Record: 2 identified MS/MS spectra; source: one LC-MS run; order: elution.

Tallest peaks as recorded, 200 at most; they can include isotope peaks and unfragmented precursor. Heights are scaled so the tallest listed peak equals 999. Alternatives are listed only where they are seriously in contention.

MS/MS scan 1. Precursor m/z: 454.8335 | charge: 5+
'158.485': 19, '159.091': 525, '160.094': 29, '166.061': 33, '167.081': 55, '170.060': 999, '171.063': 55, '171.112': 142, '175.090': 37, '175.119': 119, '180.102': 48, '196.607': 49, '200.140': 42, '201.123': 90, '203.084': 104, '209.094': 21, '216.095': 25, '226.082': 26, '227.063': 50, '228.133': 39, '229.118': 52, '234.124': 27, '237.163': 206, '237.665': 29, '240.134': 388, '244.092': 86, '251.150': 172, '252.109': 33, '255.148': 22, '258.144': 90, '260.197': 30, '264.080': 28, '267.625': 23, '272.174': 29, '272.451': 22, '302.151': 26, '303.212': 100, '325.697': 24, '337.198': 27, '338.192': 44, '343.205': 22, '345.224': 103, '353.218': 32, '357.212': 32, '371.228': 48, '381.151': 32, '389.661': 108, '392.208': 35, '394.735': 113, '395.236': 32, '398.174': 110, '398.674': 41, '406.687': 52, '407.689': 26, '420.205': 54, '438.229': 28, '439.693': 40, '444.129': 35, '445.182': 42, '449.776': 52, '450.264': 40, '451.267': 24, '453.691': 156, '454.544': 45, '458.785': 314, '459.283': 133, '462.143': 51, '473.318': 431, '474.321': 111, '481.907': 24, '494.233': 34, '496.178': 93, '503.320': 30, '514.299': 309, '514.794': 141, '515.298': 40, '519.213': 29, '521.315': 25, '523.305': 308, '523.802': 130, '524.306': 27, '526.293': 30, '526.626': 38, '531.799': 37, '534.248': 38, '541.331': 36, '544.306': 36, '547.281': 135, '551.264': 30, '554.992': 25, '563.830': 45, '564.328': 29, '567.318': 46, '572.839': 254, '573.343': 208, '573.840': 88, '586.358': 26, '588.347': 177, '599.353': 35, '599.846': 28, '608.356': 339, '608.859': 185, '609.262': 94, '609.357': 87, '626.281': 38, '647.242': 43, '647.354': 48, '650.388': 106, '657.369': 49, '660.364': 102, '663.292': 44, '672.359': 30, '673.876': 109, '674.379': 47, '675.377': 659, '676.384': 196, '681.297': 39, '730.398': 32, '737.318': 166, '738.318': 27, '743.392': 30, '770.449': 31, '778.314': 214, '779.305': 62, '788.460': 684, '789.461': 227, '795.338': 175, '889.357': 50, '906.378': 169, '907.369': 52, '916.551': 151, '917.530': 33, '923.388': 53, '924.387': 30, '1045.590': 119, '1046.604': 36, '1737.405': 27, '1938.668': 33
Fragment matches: 303.212 (y2 +RK), 473.318 (y4 +GI), 237.163 (y4²⁺), 588.347 (y5 +D), 675.377 (y6 +S), 338.192 (y6²⁺), 788.460 (y7 +L), 394.735 (y7²⁺), 916.551 (y8 +K), 458.785 (y8²⁺), 1045.590 (y9 +E), 523.305 (y9²⁺), 572.839 (y10²⁺ +V), 608.356 (y11²⁺ +A), 673.876 (y12²⁺ +M), 551.264 (b4), 795.338 (b6 +ED), 398.174 (b6²⁺), 923.388 (b7 +Q), 200.140 (y3-NH3²⁺), 657.369 (y6-H2O), 770.449 (y7-H2O), 449.776 (y8-H2O²⁺), 450.264 (y8-NH3²⁺), 514.299 (y9-H2O²⁺), 514.794 (y9-NH3²⁺), 563.830 (y10-H2O²⁺), 599.353 (y11-H2O²⁺), 599.846 (y11-NH3²⁺), 534.248 (b4-NH3), 267.625 (b4-NH3²⁺), 663.292 (b5-NH3), 778.314 (b6-NH3), 389.661 (b6-NH3²⁺), 906.378 (b7-NH3), 519.213 (b8-NH3²⁺), 272.174 (a2), 171.112 (AV internal), 175.090 (MA-CO internal), 201.123 (LS internal), 203.084 (MA internal), 216.095 (NE-CO internal), 226.082 (NE-H2O internal), 229.118 (VE internal), 240.134 (EK-H2O internal), 244.092 (NE internal), 251.150 (LH internal), 252.109 (HN internal), 258.144 (EK internal), 302.151 (MAV internal), 353.218 (EKL-H2O internal), 357.212 (VEK internal), 371.228 (EKL internal), 381.151 (HNE internal), 494.233 (LHNE internal), 496.178 (HNED internal), 159.091 (immonium W), 160.094 (immonium W M+1), 237.665 (y4²⁺ M+1), 395.236 (y7²⁺ M+1), 398.674 (b6²⁺ M+1), 459.283 (y8²⁺ M+1), 474.321 (y4 M+1), 515.298 (y9-NH3²⁺ M+1), 523.802 (y9²⁺ M+1), 524.306 (y9²⁺ M+2), 564.328 (y10-H2O²⁺ M+1), 573.343 (y10²⁺ M+1), 573.840 (y10²⁺ M+2), 608.859 (y11²⁺ M+1), 609.357 (y11²⁺ M+2), 674.379 (y12²⁺ M+1), 676.384 (y6 M+1), 789.461 (y7 M+1), 924.387 (b7 M+1)
Best candidate: WLHNEDQMAVEKLSDGIRK selected as M+1
Estimated confidence: 90%
Chemical formula: C98H157N29O31S; Measured neutral mass: 2269.131 Da (M+1 peak)

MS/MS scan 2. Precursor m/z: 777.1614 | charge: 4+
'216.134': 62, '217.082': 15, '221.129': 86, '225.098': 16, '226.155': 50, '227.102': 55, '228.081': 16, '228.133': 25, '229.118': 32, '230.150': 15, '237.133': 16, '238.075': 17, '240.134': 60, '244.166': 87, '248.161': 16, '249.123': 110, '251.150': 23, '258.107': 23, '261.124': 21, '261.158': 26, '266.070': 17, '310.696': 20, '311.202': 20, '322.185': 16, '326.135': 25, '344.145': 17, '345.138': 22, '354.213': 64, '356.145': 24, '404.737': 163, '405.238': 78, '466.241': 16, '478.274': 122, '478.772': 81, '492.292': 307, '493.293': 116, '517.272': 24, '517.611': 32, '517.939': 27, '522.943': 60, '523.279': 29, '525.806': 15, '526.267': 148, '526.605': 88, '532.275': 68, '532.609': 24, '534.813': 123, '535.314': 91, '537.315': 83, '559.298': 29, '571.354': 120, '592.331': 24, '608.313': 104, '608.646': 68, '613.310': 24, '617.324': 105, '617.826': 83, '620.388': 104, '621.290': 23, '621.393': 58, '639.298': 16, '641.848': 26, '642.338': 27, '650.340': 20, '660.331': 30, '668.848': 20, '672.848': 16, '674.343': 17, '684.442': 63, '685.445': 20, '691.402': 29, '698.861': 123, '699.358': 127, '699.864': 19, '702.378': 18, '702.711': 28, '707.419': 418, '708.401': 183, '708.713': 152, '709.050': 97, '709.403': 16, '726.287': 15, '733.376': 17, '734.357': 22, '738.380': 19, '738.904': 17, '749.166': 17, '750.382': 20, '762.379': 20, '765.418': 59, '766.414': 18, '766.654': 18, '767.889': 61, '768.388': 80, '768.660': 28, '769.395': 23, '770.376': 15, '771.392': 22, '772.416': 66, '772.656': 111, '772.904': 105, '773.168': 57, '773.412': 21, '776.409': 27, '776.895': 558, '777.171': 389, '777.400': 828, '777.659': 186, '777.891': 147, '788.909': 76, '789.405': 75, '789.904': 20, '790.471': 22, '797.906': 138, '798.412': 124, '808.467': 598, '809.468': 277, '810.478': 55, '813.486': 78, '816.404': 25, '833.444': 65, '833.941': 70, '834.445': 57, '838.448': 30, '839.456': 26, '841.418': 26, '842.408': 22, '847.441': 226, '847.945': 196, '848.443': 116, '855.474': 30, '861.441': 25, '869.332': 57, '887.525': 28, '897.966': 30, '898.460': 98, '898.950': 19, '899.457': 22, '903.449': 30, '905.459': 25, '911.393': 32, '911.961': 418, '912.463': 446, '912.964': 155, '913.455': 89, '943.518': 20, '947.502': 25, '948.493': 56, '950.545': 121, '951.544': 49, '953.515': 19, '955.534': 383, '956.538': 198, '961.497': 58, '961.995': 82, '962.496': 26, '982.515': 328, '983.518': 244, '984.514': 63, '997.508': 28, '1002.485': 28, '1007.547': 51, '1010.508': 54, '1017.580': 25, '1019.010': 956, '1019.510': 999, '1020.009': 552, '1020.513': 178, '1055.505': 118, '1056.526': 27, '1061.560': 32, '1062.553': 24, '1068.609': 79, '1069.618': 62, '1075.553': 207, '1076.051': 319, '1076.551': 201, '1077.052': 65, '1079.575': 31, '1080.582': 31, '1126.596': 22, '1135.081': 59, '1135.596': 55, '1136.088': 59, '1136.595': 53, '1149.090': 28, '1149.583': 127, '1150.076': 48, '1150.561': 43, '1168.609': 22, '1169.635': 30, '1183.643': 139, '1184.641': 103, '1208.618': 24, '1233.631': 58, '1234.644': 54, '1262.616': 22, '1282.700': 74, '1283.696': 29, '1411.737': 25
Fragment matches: 492.292 (y4), 620.388 (y5 +K), 310.696 (y5²⁺), 707.419 (y6 +S), 354.213 (y6²⁺), 808.467 (y7 +T), 404.737 (y7²⁺), 955.534 (y8 +F), 478.274 (y8²⁺), 1068.609 (y9 +L), 534.813 (y9²⁺), 1183.643 (y10 +D), 592.331 (y10²⁺), 1282.700 (y11 +V), 833.444 (y22³⁺), 251.150 (b2 +IH), 322.185 (b3 +A), 982.515 (b8), 698.861 (b12²⁺), 466.241 (b12³⁺), 797.906 (b14²⁺ +PT), 532.275 (b14³⁺), 847.441 (b15²⁺ +V), 911.961 (b16²⁺ +E), 608.313 (b16³⁺), 961.497 (b17²⁺ +V), 1019.010 (b18²⁺ +D), 1075.553 (b19²⁺ +L), 1149.090 (b20²⁺ +F), 525.806 (y9-H2O²⁺), 526.267 (b9-H2O²⁺), 1208.618 (b10-NH3), 738.380 (b13-H2O²⁺), 788.909 (b14-H2O²⁺), 838.448 (b15-H2O²⁺), 903.449 (b16-NH3²⁺), 1010.508 (b18-NH3²⁺), 772.416 (prec-H2O⁴⁺), 772.656 (prec-NH3⁴⁺), 216.134 (SK internal), 221.129 (FT-CO internal), 229.118 (VE internal), 249.123 (FT internal), 261.158 (IF internal), 326.135 (EVD-H2O internal), 344.145 (EVD internal), 405.238 (y7²⁺ M+1), 478.772 (y8²⁺ M+1), 493.293 (y4 M+1), 532.609 (b14³⁺ M+1), 535.314 (y9²⁺ M+1), 608.646 (b16³⁺ M+1), 621.393 (y5 M+1), 699.358 (b12²⁺ M+1), 699.864 (b12²⁺ M+2), 772.904 (prec-NH3⁴⁺ M+1), 789.405 (b14-H2O²⁺ M+1), 789.904 (b14-H2O²⁺ M+2), 798.412 (b14²⁺ M+1), 809.468 (y7 M+1), 810.478 (y7 M+2), 847.945 (b15²⁺ M+1), 848.443 (b15²⁺ M+2), 912.463 (b16²⁺ M+1), 912.964 (b16²⁺ M+2), 956.538 (y8 M+1), 961.995 (b17²⁺ M+1), 962.496 (b17²⁺ M+2), 983.518 (b8 M+1), 984.514 (b8 M+2), 1019.510 (b18²⁺ M+1), 1020.009 (b18²⁺ M+2), 1020.513 (b18²⁺ M+3), 1069.618 (y9 M+1), 1076.051 (b19²⁺ M+1), 1076.551 (b19²⁺ M+2), 1077.052 (b19²⁺ M+3), 1149.583 (b20²⁺ M+1), 1150.076 (b20²⁺ M+2), 1184.641 (y10 M+1), 1283.696 (y11 M+1)
Best candidate: IHAREIFDSRGNPTVEVDLFTSKGLFR selected as M+1
Estimated confidence: 90%
Chemical formula: C139H218N40O41; Measured neutral mass: 3104.616 Da (M+1 peak)

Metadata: This one is from Homo sapiens. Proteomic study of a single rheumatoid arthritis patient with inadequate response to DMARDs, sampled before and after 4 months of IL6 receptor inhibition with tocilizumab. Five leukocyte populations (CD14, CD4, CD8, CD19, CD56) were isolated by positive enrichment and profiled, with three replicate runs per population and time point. Sample details: clinical group: rheumatoid arthritis; material: CD14+ monocytes; method: LC-MS/MS Q Exactive. Enzyme: trypsin. Peptide fragmentation: HCD.